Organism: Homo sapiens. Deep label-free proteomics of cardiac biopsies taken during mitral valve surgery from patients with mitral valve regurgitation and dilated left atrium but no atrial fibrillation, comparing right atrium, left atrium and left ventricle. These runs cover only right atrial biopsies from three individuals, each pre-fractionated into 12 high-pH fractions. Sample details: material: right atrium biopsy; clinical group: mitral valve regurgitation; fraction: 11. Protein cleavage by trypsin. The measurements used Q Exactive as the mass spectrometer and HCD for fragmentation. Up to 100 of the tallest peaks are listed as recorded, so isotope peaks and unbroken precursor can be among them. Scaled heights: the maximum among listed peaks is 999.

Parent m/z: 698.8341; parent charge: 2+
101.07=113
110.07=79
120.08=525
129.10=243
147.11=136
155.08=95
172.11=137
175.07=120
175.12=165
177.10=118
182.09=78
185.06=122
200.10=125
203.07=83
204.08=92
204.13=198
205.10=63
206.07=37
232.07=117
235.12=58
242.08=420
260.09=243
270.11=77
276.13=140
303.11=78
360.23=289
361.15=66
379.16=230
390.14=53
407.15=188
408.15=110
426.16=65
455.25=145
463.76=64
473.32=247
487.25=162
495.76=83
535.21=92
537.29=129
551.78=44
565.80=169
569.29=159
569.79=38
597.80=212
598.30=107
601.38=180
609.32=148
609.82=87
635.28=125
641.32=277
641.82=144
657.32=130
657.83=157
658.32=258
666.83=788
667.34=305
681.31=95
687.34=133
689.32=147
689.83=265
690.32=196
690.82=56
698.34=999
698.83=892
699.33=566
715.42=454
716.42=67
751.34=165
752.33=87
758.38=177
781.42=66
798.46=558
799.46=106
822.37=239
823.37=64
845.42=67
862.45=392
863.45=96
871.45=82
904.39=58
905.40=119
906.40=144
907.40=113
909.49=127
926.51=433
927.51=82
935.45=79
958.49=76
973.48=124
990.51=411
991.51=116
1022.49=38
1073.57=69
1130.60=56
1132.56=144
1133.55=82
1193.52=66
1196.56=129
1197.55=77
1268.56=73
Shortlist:
#1 DSGFQM[Oxidation]NQLRGK (99%)
Modifications: oxidation on M6 | Elemental formula: C57H93N19O20S | Calculated mass: 1395.6565 Da | Bond coverage: 11 of 11 | Protein: Serotransferrin (TF, P02787) | Position in protein: 123-134 | Species: Homo sapiens
Ion assignments: y1+ at 147.11 | y2+ at 204.13 | y3+ at 360.23 | y4+ at 473.32 | y5+ at 601.38 | y6+ at 715.42 | y7+ at 862.45 | y8+ at 990.51 | y8++ at 495.76 | y9++ at 569.29 | y10++ at 597.80 | y11++ at 641.32 | b2+ at 203.07 | b3+ at 260.09 | b4+ at 407.15 | b5+ at 535.21 | b10+ at 1193.52 | y1-H2O+ at 129.10 | y7-CH4SO+ at 798.46 | y7-NH3+ at 845.42 | y8-CH4SO+ at 926.51 | y8-NH3+ at 973.48 | y8-CH4SO++ at 463.76 | y8-NH3++ at 487.25 | y9-CH4SO++ at 537.29 | y10-CH4SO+ at 1130.60 | y10-CH4SO++ at 565.80 | y11-CH4SO++ at 609.32 | b2-H2O+ at 185.06 | b3-H2O+ at 242.08 | a2+ at 175.07 | a4+ at 379.16 | parent-CH4SO++ at 666.83 | parent-H2O++ at 689.83 | parent++ at 698.83 | GF-CO internal at 177.10 | GF internal at 205.10 | FQ internal at 276.13 | QM[Oxidation]N internal at 390.14 | immonium Q at 101.07 | immonium F at 120.08 | y9++ iso1 at 569.79 | y10++ iso1 at 598.30 | y11-CH4SO++ iso1 at 609.82 | y11++ iso1 at 641.82 | parent-CH4SO++ iso1 at 667.34 | parent-H2O++ iso1 at 690.32 | parent-H2O++ iso2 at 690.82 | parent++ iso1 at 699.33 | y6+ iso1 at 716.42 | y7-CH4SO+ iso1 at 799.46 | y8+ iso1 at 991.51